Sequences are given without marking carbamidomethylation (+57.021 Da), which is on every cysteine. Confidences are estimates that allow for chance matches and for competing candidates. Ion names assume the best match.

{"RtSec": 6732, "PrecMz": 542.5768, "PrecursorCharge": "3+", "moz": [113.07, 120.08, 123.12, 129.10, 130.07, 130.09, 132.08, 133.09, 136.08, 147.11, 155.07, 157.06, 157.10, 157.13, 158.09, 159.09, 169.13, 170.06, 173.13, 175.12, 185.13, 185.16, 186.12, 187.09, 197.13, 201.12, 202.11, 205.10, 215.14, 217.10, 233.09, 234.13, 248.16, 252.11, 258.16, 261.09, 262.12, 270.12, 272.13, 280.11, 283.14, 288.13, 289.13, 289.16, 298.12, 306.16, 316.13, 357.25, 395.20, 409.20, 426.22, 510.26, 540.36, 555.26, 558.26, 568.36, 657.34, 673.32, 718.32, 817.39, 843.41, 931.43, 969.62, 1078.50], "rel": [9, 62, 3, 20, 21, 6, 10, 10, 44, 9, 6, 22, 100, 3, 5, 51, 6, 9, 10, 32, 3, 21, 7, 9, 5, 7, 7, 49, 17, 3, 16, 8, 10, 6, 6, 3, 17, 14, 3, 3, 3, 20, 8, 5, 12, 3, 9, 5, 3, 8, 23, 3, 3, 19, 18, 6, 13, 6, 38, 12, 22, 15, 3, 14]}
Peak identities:
imm F	120.08
imm W	159.09
a2	205.10
imm Y	136.08
y5	718.32
y1	175.12
y3	426.22
EW-CO internal	288.13
y4	555.26
FN internal	262.12
b2	233.09
y7	931.43
y8	1078.50
EW-H2O internal	298.12
y6	817.39
EW internal	316.13
y6²⁺	409.20
HN internal	252.11
y2	289.16
y1-NH3	158.09
y2-NH3	272.13
ME internal	261.09
Matches: {"TMEWFNVYEHNR": 0.99}
Modified residues: none | Chemical formula: C73H100N20O21S | Calculated monoisotopic mass: 1624.7093 Da | Share of listed intensity explained: 50% | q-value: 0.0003 | Neutral mass: 1624.709 Da

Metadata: Sample from Mus musculus. Sample details: material: quadriceps muscle; genotype: CARM1 muscle knockout; extract: monomethyl arginine immunoaffinity enrichment. Peptides were generated by digestion with trypsin. Note that the data were acquired on Q Exactive HF with HCD fragmentation.